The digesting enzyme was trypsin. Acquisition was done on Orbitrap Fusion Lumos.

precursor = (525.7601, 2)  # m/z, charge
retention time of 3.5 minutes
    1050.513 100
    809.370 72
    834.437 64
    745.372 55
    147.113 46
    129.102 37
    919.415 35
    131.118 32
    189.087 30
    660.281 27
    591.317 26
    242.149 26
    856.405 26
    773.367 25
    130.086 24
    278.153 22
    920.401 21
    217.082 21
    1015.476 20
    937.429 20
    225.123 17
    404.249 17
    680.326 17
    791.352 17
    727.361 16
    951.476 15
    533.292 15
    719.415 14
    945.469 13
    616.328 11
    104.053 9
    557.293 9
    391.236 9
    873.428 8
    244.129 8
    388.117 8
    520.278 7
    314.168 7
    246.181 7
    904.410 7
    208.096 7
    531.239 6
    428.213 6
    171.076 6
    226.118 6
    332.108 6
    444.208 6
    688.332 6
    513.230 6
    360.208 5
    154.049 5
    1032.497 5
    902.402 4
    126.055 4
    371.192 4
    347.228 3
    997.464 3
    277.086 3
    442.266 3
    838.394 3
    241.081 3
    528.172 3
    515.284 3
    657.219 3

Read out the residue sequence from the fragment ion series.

The precursor's neutral mass is 1049.506 Da, given m/z 525.7601 and charge 2+.

Reading from the C-terminal end, the y series starts at water plus a proton (19.018):
y1 147.113: +128.095 = K
y2 278.153: +131.040 = M
y3 391.236: +113.083 = L/I
y4 520.278: +129.042 = E
y5 591.317: +71.039 = A
y6 719.415: +128.098 = K
y7 834.437: +115.022 = D
MH+ minus the last y ion: 216.08 = a gap consistent with D + T, or E + S

Start at 1.007 (a proton) and follow the b series from the N-terminus:
b2 217.082: +216.075 = a gap consistent with D + T, or E + S
b3 332.108: +115.026 = D
b5 531.239: +199.131 = a gap consistent with A + K
b6 660.281: +129.042 = E
b7 773.367: +113.086 = L/I
b8 904.410: +131.043 = M
Final b -> MH+ less water: 128.09 = K

Sequence with mass gaps: [216.075]DKAELMK. L = Leu or Ile.

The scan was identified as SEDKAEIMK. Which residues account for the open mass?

216.075 Da is SE, whose residues add up to 216.075.
Calculated mass 1049.506 Da; observed 1049.506 Da.

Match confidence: confident, 99%
Peak annotations: 104.053 imm M; 129.102 y1-H2O; 130.086 y1-NH3; 147.113 y1; 189.087 a2; 217.082 b2; 278.153 y2; 314.168 int. AEI; 332.108 b3; 360.208 y6^2; 391.236 y3; 442.266 int. KAEI; 444.208 int. EDKA; 513.230 b5-H2O; 520.278 y4; 531.239 b5; 591.317 y5; 660.281 b6; 719.415 y6; 745.372 a7; 773.367 b7; 834.437 y7; 904.410 b8; 945.469 y8-H2O; 1050.513 p